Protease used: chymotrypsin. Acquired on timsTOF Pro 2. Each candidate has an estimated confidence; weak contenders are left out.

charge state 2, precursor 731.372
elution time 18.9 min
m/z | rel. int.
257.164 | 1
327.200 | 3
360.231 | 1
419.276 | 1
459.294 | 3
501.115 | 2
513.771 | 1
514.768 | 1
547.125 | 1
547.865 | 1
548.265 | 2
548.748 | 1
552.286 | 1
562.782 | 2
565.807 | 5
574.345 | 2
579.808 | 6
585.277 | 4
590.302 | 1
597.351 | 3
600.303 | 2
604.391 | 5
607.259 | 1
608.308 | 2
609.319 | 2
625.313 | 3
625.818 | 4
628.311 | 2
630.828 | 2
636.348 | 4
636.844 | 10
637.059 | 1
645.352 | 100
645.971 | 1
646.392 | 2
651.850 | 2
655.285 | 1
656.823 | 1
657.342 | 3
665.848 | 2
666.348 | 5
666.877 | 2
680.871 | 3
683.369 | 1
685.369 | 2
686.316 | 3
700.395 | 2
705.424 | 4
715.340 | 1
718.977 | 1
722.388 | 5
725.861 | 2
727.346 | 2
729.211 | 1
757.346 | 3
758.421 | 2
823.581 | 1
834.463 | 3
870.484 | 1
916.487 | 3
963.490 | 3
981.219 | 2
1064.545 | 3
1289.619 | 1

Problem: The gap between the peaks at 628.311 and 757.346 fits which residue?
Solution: A gap of 129.035 fits glutamate (E), residue mass 129.043.

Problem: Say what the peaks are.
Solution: 604.39 y_6 | 705.42 y_7 +T | 834.46 y_8 +E | 963.49 y_9 +E | 1064.55 y_10 +T | 1289.62 y_12 +PQ | 645.35 y_12++ | 680.87 y_13++ +A | 628.31 b_6 | 757.35 b_7 +E | 665.85 b_13++ | 636.35 y_12-H2O++ | 636.84 y_12-NH3++ | 600.30 b_12-H2O++ | 656.82 b_13-H2O++ | 657.34 b_13-NH3++ | 722.39 p-H2O++ | 686.32 int. PQTEET

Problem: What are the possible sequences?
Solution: TAPQTEETGKSSLL (confidence 99%)